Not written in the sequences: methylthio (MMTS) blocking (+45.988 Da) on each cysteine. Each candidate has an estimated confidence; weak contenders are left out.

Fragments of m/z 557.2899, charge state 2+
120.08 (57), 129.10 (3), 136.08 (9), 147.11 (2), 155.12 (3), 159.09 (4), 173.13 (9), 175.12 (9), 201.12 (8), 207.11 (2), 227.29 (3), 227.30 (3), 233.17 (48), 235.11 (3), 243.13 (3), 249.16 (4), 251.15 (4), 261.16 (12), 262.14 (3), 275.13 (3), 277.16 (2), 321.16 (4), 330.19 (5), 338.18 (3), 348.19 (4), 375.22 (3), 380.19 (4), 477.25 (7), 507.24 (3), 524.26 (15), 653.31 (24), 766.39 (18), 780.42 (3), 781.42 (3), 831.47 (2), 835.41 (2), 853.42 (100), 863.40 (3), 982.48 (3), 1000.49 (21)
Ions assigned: 175.12 -> y1; 338.18 -> y2; 524.26 -> y3; 653.31 -> y4; 766.39 -> y5; 853.42 -> y6; 1000.49 -> y7; 261.16 -> b2; 348.19 -> b3; 321.16 -> y2-NH3; 507.24 -> y3-NH3; 835.41 -> y6-H2O; 982.48 -> y7-H2O; 330.19 -> b3-H2O; 233.17 -> a2; 173.13 -> int(SI-CO); 201.12 -> int(SI); 207.11 -> int(FS-CO); 235.11 -> int(FS); 243.13 -> int(IE); 120.08 -> imm F; 136.08 -> imm Y; 159.09 -> imm W
Suggested sequence: LFSIEWYR (confident)
Mods: none | Calculated mass: 1112.5655 Da | Error: -0.2 ppm | Share of listed intensity explained: 87% | Bonds covered: 7 of 7 | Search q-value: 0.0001 | Order not shown by the fragments: none

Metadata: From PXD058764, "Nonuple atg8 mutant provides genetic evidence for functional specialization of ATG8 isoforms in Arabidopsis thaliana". Sample organism: Arabidopsis thaliana. Experimental condition: strain: Col-0; material: seedlings, 7-day-old; extract: streptavidin pull-down of biotinylated proteins, on-bead trypsin digest. Proteins were subjected to digestion with trypsin. How were the spectra acquired? On Orbitrap Exploris 480, using HCD.